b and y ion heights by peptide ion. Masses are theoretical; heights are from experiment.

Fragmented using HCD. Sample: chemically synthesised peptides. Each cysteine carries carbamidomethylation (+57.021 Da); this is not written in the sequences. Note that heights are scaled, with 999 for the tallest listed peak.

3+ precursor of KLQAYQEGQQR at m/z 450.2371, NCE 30
(175.119 m/z, 151) [y1]; (221.145 m/z, 11) [b4^2];
(242.186 m/z, 35) [b2]; (244.632 m/z, 12) [y4^2];
(302.676 m/z, 13) [b5^2]; (303.178 m/z, 230) [y2];
(366.706 m/z, 29) [b6^2]; (370.245 m/z, 144) [b3];
(431.236 m/z, 172) [y3]; (441.282 m/z, 599) [b4];
(488.258 m/z, 999) [y4]; (604.345 m/z, 434) [b5];
(617.300 m/z, 873) [y5]; (732.404 m/z, 141) [b6];
(745.359 m/z, 191) [y6]

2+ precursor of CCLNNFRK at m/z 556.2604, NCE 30
(147.113 m/z, 175) [y1]; (303.214 m/z, 109) [y2];
(321.069 m/z, 648) [b2]; (396.230 m/z, 33) [y6^2];
(434.153 m/z, 203) [b3]; (450.282 m/z, 148) [y3];
(476.245 m/z, 232) [y7^2]; (483.208 m/z, 132) [b7^2];
(564.325 m/z, 231) [y4]; (678.368 m/z, 792) [y5];
(791.452 m/z, 999) [y6]; (951.483 m/z, 167) [y7];
(965.408 m/z, 90) [b7]

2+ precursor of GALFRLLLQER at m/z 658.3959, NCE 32
(129.066 m/z, 1) [b2]; (175.119 m/z, 27) [y1];
(242.150 m/z, 8) [b3]; (304.162 m/z, 3) [y2];
(432.220 m/z, 5) [y3]; (464.290 m/z, 1) [y7^2];
(537.825 m/z, 2) [y8^2]; (545.304 m/z, 12) [y4];
(545.319 m/z, 12) [b5]; (594.367 m/z, 1) [y9^2];
(658.388 m/z, 999) [y5]; (658.404 m/z, 999) [b6];
(771.472 m/z, 20) [y6]; (771.488 m/z, 20) [b7];
(884.572 m/z, 9) [b8]; (1012.630 m/z, 6) [b9];
(1141.673 m/z, 14) [b10]

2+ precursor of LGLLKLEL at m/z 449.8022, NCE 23
(132.102 m/z, 277) [y1]; (171.113 m/z, 328) [b2];
(261.145 m/z, 24) [y2]; (284.197 m/z, 240) [b3];
(308.207 m/z, 3) [y5^2]; (319.734 m/z, 5) [b6^2];
(364.749 m/z, 210) [y6^2]; (374.229 m/z, 37) [y3];
(384.255 m/z, 72) [b7^2]; (393.260 m/z, 8) [y7^2];
(397.281 m/z, 53) [b4]; (502.324 m/z, 303) [y4];
(525.376 m/z, 126) [b5]; (615.408 m/z, 591) [y5];
(638.460 m/z, 90) [b6]; (728.492 m/z, 397) [y6];
(767.503 m/z, 413) [b7]; (785.513 m/z, 999) [y7]

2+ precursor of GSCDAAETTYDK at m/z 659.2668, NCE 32
(145.061 m/z, 214) [b2]; (147.113 m/z, 286) [y1];
(262.140 m/z, 170) [y2]; (305.091 m/z, 222) [b3];
(420.118 m/z, 219) [b4]; (425.203 m/z, 378) [y3];
(526.251 m/z, 234) [y4]; (587.240 m/z, 256) [y10^2];
(627.298 m/z, 429) [y5]; (756.341 m/z, 480) [y6];
(827.378 m/z, 999) [y7]; (898.415 m/z, 599) [y8];
(1013.442 m/z, 751) [y9]

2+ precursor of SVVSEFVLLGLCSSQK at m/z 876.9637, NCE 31
(147.113 m/z, 133) [y1]; (187.108 m/z, 382) [b2];
(275.171 m/z, 42) [y2]; (286.176 m/z, 147) [b3];
(362.203 m/z, 130) [y3]; (373.208 m/z, 64) [b4];
(449.235 m/z, 176) [y4]; (502.251 m/z, 58) [b5];
(609.266 m/z, 271) [y5]; (626.342 m/z, 36) [y11^2];
(649.319 m/z, 124) [b6]; (722.350 m/z, 216) [y6];
(748.388 m/z, 80) [b7]; (779.372 m/z, 999) [y7];
(861.472 m/z, 70) [b8]; (892.456 m/z, 432) [y8];
(1005.540 m/z, 475) [y9]; (1104.608 m/z, 208) [y10];
(1251.677 m/z, 197) [y11]; (1380.719 m/z, 44) [y12];
(1467.751 m/z, 124) [y13]

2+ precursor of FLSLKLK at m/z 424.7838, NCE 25
(147.113 m/z, 73) [y1]; (260.197 m/z, 40) [y2];
(261.160 m/z, 221) [b2]; (294.708 m/z, 17) [y5^2];
(348.192 m/z, 21) [b3]; (351.250 m/z, 38) [y6^2];
(388.292 m/z, 47) [y3]; (501.376 m/z, 52) [y4];
(588.408 m/z, 999) [y5]; (701.492 m/z, 192) [y6]

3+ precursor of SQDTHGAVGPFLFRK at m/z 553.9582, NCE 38
(147.113 m/z, 203) [y1]; (216.098 m/z, 284) [b2];
(282.187 m/z, 44) [y4^2]; (303.214 m/z, 85) [y2];
(313.630 m/z, 44) [b6^2]; (331.125 m/z, 66) [b3];
(349.149 m/z, 36) [b7^2]; (355.721 m/z, 38) [y5^2];
(404.247 m/z, 286) [y6^2]; (432.173 m/z, 18) [b4];
(432.758 m/z, 212) [y7^2]; (450.282 m/z, 592) [y3];
(563.366 m/z, 899) [y4]; (569.231 m/z, 94) [b5];
(614.851 m/z, 170) [y11^2]; (626.253 m/z, 256) [b6];
(665.375 m/z, 44) [y12^2]; (697.290 m/z, 506) [b7];
(710.435 m/z, 999) [y5]; (722.888 m/z, 84) [y13^2];
(796.358 m/z, 192) [b8]; (807.488 m/z, 428) [y6];
(853.380 m/z, 359) [b9]; (864.509 m/z, 616) [y7];
(963.577 m/z, 228) [y8]; (1034.615 m/z, 83) [y9];
(1091.636 m/z, 351) [y10]; (1097.501 m/z, 22) [b11]

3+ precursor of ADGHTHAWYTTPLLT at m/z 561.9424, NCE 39
(120.066 m/z, 999) [y1]; (187.071 m/z, 70) [b2];
(233.150 m/z, 318) [y2]; (244.093 m/z, 52) [b3];
(345.651 m/z, 155) [b7^2]; (381.152 m/z, 101) [b4];
(438.691 m/z, 735) [b8^2]; (482.199 m/z, 165) [b5];
(520.223 m/z, 576) [b9^2]; (570.747 m/z, 180) [b10^2];
(619.258 m/z, 355) [b6]; (621.270 m/z, 73) [b11^2];
(690.295 m/z, 925) [b7]; (876.375 m/z, 534) [b8];
(1039.438 m/z, 326) [b9]; (1140.486 m/z, 49) [b10]

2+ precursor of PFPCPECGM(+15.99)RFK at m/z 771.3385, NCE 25
(245.128 m/z, 71) [b2]; (502.212 m/z, 33) [b4];
(600.752 m/z, 23) [y9^2]; (649.278 m/z, 999) [y10^2];
(654.339 m/z, 22) [y5]; (722.812 m/z, 120) [y11^2];
(1040.465 m/z, 101) [y8]; (1200.496 m/z, 28) [y9];
(1297.549 m/z, 139) [y10]

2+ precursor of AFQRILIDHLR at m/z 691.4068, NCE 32
(175.119 m/z, 374) [y1]; (219.113 m/z, 28) [b2];
(288.203 m/z, 38) [y2]; (347.171 m/z, 27) [b3];
(365.224 m/z, 11) [b6^2]; (425.262 m/z, 999) [y3];
(479.279 m/z, 8) [b8^2]; (503.272 m/z, 68) [b4];
(518.325 m/z, 15) [y8^2]; (540.289 m/z, 65) [y4];
(547.809 m/z, 111) [b9^2]; (582.354 m/z, 22) [y9^2];
(604.351 m/z, 41) [b10^2]; (616.357 m/z, 18) [b5];
(653.373 m/z, 62) [y5]; (655.888 m/z, 9) [y10^2];
(729.441 m/z, 32) [b6]; (766.457 m/z, 112) [y6];
(842.525 m/z, 45) [b7]; (879.541 m/z, 93) [y7];
(957.552 m/z, 742) [b8]; (1094.611 m/z, 54) [b9];
(1163.701 m/z, 4) [y9]; (1207.695 m/z, 57) [b10]

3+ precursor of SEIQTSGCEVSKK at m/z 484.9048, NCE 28
(147.113 m/z, 61) [y1]; (217.082 m/z, 516) [b2];
(275.208 m/z, 19) [y2]; (330.166 m/z, 54) [b3];
(362.240 m/z, 33) [y3]; (404.205 m/z, 45) [y7^2];
(447.721 m/z, 77) [y8^2]; (461.308 m/z, 32) [y4];
(498.245 m/z, 338) [y9^2]; (562.274 m/z, 319) [y10^2];
(618.816 m/z, 999) [y11^2]; (683.338 m/z, 93) [y12^2];
(807.403 m/z, 41) [y7]; (894.435 m/z, 73) [y8];
(995.483 m/z, 175) [y9]

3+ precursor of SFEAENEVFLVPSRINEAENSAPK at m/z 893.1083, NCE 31
(147.113 m/z, 135) [y1]; (235.108 m/z, 415) [b2];
(244.166 m/z, 590) [y2]; (315.203 m/z, 75) [y3];
(364.150 m/z, 244) [b3]; (435.187 m/z, 81) [b4];
(516.278 m/z, 59) [y5]; (564.230 m/z, 62) [b5];
(706.860 m/z, 999) [y13^2]; (756.394 m/z, 295) [y14^2];
(807.316 m/z, 54) [b7]; (812.936 m/z, 280) [y15^2];
(845.400 m/z, 54) [y8]; (886.471 m/z, 563) [y16^2];
(936.005 m/z, 270) [y17^2]; (1000.526 m/z, 148) [y18^2];
(1057.547 m/z, 394) [y19^2]; (1122.069 m/z, 233) [y20^2];
(1157.587 m/z, 326) [y21^2]; (1222.109 m/z, 241) [y22^2];
(1412.713 m/z, 166) [y13]

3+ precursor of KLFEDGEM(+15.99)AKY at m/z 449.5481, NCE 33
(182.081 m/z, 999) [y1]; (242.186 m/z, 389) [b2];
(259.652 m/z, 11) [b4^2]; (264.628 m/z, 37) [y4^2];
(310.176 m/z, 718) [y2]; (317.166 m/z, 10) [b5^2];
(357.660 m/z, 11) [y6^2]; (381.213 m/z, 248) [y3];
(389.255 m/z, 219) [b3]; (518.297 m/z, 170) [b4];
(528.249 m/z, 300) [y4]; (633.324 m/z, 91) [b5];
(657.291 m/z, 23) [y5]; (690.346 m/z, 89) [b6];
(714.313 m/z, 45) [y6]; (819.388 m/z, 54) [b7];
(829.340 m/z, 25) [y7]